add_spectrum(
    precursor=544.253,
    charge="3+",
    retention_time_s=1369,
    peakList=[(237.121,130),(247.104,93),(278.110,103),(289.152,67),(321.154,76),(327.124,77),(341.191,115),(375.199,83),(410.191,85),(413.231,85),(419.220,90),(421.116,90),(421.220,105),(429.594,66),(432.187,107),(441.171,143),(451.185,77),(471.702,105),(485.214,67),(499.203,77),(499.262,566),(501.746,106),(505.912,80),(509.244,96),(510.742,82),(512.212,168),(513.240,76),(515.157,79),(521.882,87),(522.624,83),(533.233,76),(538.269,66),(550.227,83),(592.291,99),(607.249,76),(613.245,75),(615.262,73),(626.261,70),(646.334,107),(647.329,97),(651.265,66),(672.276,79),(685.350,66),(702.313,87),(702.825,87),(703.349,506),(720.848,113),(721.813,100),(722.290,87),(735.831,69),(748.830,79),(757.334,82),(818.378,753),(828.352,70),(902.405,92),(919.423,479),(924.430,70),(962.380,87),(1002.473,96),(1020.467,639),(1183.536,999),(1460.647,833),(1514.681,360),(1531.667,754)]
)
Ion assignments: 341.191 is y2 +H[Carbamidomethyl]K, 499.262 is y4 +SA, 646.334 is y5 +F, 703.349 is y6 +G, 818.378 is y7 +D, 919.423 is y8 +T, 1020.467 is y9 +T, 510.742 is y9(2+), 1183.536 is y10 +Y, 702.313 is y12(2+) +GY, 1460.647 is y13 +G, 1531.667 is y14 +A, 685.350 is y6-H2O, 902.405 is y8-NH3, 1002.473 is y9-H2O, 721.813 is y13-H2O(2+), 1514.681 is y14-NH3, 757.334 is y14-H2O(2+), 278.110 is int(GGY)
Likeliest peptide: VAGGYYTTDGFSAH[Carbamidomethyl]K
ID confidence: 0.50
Alternatives: VAGGYYTTDGFSAHK[Carbamidomethyl] (0.25)
The fragments leave the site open.

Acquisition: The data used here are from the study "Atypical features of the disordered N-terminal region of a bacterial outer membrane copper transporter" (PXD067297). The sample is from Caulobacter vibrioides NA1000. The digest was prepared with trypsin. What were the spectra measured on? timsTOF Pro.